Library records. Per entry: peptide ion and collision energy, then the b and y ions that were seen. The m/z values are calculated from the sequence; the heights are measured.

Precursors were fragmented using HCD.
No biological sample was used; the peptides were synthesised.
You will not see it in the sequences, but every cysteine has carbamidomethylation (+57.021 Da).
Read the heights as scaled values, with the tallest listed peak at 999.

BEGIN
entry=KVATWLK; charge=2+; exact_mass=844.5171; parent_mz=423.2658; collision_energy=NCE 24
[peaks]
147.113	308 (y1)
228.171	80 (b2)
260.197	91 (y2)
293.671	9 (b5^2+)
299.208	23 (b3)
350.213	3 (b6^2+)
359.218	4 (y6^2+)
400.255	11 (b4)
446.276	59 (y3)
547.324	99 (y4)
586.335	82 (b5)
618.361	999 (y5)
699.419	134 (b6)
717.429	819 (y6)
END

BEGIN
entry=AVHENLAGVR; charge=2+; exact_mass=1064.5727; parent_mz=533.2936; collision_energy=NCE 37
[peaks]
171.113	35 (b2)
175.119	185 (y1)
274.187	14 (y2)
276.132	11 (b5^2+)
308.172	250 (b3)
331.209	72 (y3)
368.193	3 (b7^2+)
402.246	162 (y4)
437.214	44 (b4)
446.238	10 (b9^2+)
448.241	999 (y8^2+)
497.775	46 (y9^2+)
515.330	134 (y5)
551.257	31 (b5)
629.373	643 (y6)
664.341	20 (b6)
758.416	951 (y7)
792.400	17 (b8)
895.474	279 (y8)
994.543	8 (y9)
END

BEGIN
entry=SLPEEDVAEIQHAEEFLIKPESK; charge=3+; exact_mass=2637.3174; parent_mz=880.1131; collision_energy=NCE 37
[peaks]
147.113	36 (y1)
201.123	91 (b2)
234.145	395 (y2)
298.176	7 (b3)
363.187	69 (y3)
460.240	999 (y4)
588.335	290 (y5)
701.419	64 (y6)
714.380	44 (y12^2+)
778.409	7 (y13^2+)
814.503	40 (y7)
834.951	14 (y14^2+)
839.384	8 (b15^2+)
899.473	7 (y15^2+)
934.991	23 (y16^2+)
961.572	39 (y8)
1042.039	10 (y18^2+)
1090.614	28 (y9)
1106.560	17 (y19^2+)
1171.082	11 (y20^2+)
1219.657	54 (y10)
1290.694	56 (y11)
1427.753	55 (y12)
1555.812	17 (y13)
1668.896	7 (y14)
END

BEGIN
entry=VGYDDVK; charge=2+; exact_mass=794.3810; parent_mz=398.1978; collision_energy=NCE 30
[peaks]
147.113	228 (y1)
157.097	120 (b2)
246.181	315 (y2)
361.208	96 (y3)
476.235	107 (y4)
550.214	75 (b5)
639.298	220 (y5)
696.320	999 (y6)
END

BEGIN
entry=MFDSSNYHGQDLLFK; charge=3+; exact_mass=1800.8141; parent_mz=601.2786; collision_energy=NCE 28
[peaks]
147.113	93 (y1)
279.116	124 (b2)
294.181	182 (y2)
394.143	35 (b3)
407.265	41 (y3)
479.261	53 (y8^2+)
520.349	87 (y4)
560.793	33 (y9^2+)
617.814	15 (y10^2+)
635.376	12 (y5)
661.330	100 (y11^2+)
704.846	343 (y12^2+)
762.360	999 (y13^2+)
820.456	165 (y7)
835.894	801 (y14^2+)
957.515	130 (y8)
1120.579	44 (y9)
END

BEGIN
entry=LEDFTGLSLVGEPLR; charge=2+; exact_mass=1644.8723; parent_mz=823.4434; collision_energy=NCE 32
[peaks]
175.119	134 (y1)
243.134	287 (b2)
288.203	13 (y2)
358.161	506 (b3)
385.256	500 (y3)
505.229	33 (b4)
514.298	92 (y4)
571.320	655 (y5)
606.277	41 (b5)
663.298	66 (b6)
670.388	459 (y6)
776.383	31 (b7)
783.472	327 (y7)
863.415	23 (b8)
870.504	989 (y8)
976.499	7 (b9)
983.588	247 (y9)
1040.610	999 (y10)
1075.567	7 (b10)
1141.658	669 (y11)
1288.726	200 (y12)
1403.753	299 (y13)
1532.796	34 (y14)
END

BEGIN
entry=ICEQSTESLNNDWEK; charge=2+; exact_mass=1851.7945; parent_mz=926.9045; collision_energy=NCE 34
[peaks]
147.113	105 (y1)
274.122	999 (b2)
276.155	168 (y2)
403.165	332 (b3)
462.235	451 (y3)
531.223	146 (b4)
577.262	271 (y4)
691.305	345 (y5)
805.348	526 (y6)
918.432	306 (y7)
1005.464	695 (y8)
1134.506	345 (y9)
1235.554	379 (y10)
1322.586	532 (y11)
1450.645	111 (y12)
1579.687	111 (y13)
END

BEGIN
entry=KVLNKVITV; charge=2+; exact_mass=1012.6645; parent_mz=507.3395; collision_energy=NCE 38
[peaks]
118.086	198 (y1)
219.134	999 (y2)
228.171	165 (b2)
292.200	10 (b5^2+)
332.218	28 (y3)
341.255	210 (b3)
341.734	81 (b6^2+)
398.276	29 (b7^2+)
431.286	15 (y4)
448.800	12 (b8^2+)
455.298	944 (b4)
559.381	52 (y5)
583.393	248 (b5)
673.424	33 (y6)
682.461	177 (b6)
786.508	61 (y7)
795.545	88 (b7)
885.577	15 (y8)
896.593	12 (b8)
END

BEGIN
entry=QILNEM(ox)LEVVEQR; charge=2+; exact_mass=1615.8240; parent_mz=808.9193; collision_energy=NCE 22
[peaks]
175.119	156 (y1)
242.150	484 (b2)
303.178	336 (y2)
355.234	278 (b3)
432.220	999 (y3)
469.277	96 (b4)
531.289	807 (y4)
574.784	31 (y9^2+)
598.320	121 (b5)
630.357	523 (y5)
631.806	257 (y10^2+)
688.348	620 (y11^2+)
744.890	54 (y12^2+)
745.355	97 (b6)
759.400	564 (y6)
858.439	122 (b7)
872.484	361 (y7)
987.482	112 (b8)
1019.519	434 (y8)
1086.550	188 (b9)
1148.562	280 (y9)
1185.618	205 (b10)
1262.604	534 (y10)
1314.661	53 (b11)
1375.689	472 (y11)
END

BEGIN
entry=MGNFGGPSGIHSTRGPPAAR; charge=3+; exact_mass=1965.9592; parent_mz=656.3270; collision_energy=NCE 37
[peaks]
175.119	199 (y1)
189.069	100 (b2)
303.112	262 (b3)
456.754	34 (y9^2+)
511.299	37 (y5)
525.284	75 (y10^2+)
568.320	89 (y6)
581.826	48 (y11^2+)
610.336	102 (y12^2+)
653.852	93 (y13^2+)
702.379	330 (y14^2+)
730.889	421 (y15^2+)
759.400	999 (y16^2+)
832.934	282 (y17^2+)
889.956	48 (y18^2+)
912.501	26 (y9)
918.467	139 (y19^2+)
1049.560	31 (y10)
END